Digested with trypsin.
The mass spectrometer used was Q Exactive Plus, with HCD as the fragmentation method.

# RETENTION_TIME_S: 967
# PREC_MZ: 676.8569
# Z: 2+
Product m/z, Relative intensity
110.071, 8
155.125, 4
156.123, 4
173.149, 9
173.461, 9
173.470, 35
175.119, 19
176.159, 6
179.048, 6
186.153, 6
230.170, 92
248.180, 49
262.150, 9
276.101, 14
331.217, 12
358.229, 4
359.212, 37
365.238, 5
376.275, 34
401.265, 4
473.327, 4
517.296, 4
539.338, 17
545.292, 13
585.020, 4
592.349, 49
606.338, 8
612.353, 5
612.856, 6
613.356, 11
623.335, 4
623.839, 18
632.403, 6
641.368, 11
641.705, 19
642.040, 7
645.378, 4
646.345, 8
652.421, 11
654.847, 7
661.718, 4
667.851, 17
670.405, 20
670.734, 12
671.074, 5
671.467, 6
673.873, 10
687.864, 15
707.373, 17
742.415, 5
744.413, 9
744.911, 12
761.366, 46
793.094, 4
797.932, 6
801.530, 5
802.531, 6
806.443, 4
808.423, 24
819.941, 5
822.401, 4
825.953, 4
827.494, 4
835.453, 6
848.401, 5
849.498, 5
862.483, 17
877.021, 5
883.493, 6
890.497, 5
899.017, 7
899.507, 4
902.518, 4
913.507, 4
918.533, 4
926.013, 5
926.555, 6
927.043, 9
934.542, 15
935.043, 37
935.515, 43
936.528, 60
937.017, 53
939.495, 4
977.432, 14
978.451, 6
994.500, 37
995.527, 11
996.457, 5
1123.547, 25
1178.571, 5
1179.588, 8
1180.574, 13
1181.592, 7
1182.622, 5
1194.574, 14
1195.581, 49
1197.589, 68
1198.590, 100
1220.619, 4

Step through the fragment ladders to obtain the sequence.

Precursor m/z 676.8569 at 2+ works out to 1351.699 Da neutral mass.

y series from the C-terminal end, starting value H2O + H+ (19.018):
y1 376.275: +357.257 = K(+229.16)
y3 592.349: +216.074 = a gap that could be D + T, or E + S
y4 707.373: +115.024 = D
y5 808.423: +101.050 = T
y6 994.500: +186.077 = W
Gap from the last y ion to MH+: 358.21 = E with the terminal +229.16

b series, N-terminal residue first, counted from a proton (1.007):
b1 359.212: +358.205 = E with the terminal +229.16
b2 545.292: +186.080 = W
b3 646.345: +101.053 = T
b4 761.366: +115.021 = D
b5 848.401: +87.035 = S
b6 977.432: +129.031 = E
Subtracting water and the last b ion from MH+: 357.26 = K(+229.16)

Peptide match (+229.16)-EWTDSEK(+229.16); calc. mass 1351.703 Da.

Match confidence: high
Fragment ions: {"intact tag": 230.170, "a1": 331.217, "b1": 359.212, "y1": 376.275, "a2": 517.296, "b2": 545.292, "y3": 592.349, "b3": 646.345, "precursor-H2O^2+": 667.851, "y4": 707.373, "b4": 761.366, "y5": 808.423, "b5": 848.401, "b6": 977.432, "y6": 994.500}